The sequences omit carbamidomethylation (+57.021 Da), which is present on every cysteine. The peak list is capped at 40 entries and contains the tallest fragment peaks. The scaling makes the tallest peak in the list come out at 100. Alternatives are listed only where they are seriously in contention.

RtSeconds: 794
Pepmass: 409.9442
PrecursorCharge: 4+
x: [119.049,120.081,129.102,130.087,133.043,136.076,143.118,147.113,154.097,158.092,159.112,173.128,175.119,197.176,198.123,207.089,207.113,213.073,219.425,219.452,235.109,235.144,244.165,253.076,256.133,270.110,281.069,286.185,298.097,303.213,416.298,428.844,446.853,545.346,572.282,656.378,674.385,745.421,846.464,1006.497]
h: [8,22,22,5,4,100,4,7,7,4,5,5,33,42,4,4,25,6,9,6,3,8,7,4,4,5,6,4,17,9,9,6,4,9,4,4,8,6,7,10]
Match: AYVCHCTAEEIKR, probability 99%
PTMs: only the fixed ones | Calculated monoisotopic mass: 1635.7497 Da | Mass error: -1.3 ppm | Matched intensity: 56% | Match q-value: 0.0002 | Protein: Glutamine--tRNA ligase (GLN4, P13188) | Position in protein: 343-355 | Protein's organism: Saccharomyces cerevisiae | Residues the ladder does not order: A1-Y2, V3-C4
Matched peaks: [(133.043, "imm(C(cam))"), (136.076, "imm(Y)"), (158.092, "y1-NH3"), (175.119, "y1"), (207.113, "a2"), (235.109, "b2"), (286.185, "y2-NH3"), (298.097, "internal CH"), (303.213, "y2"), (416.298, "y3"), (545.346, "y4"), (572.282, "y9^2"), (656.378, "y5-H2O"), (674.385, "y5"), (745.421, "y6"), (846.464, "y7"), (1006.497, "y8")]

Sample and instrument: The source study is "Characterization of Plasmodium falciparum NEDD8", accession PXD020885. The sample comes from Saccharomyces cerevisiae. Sample conditions: strain: BY4741; material: anti-HA immunoprecipitate of cell lysate; genotype: rub1 deletion expressing HA-tagged P. falciparum NEDD8; treatment: anti-HA immunoprecipitation; medium: YPD; extract: in-gel tryptic digest. Digest: trypsin. Instrument: Q Exactive HF (fragmentation by HCD).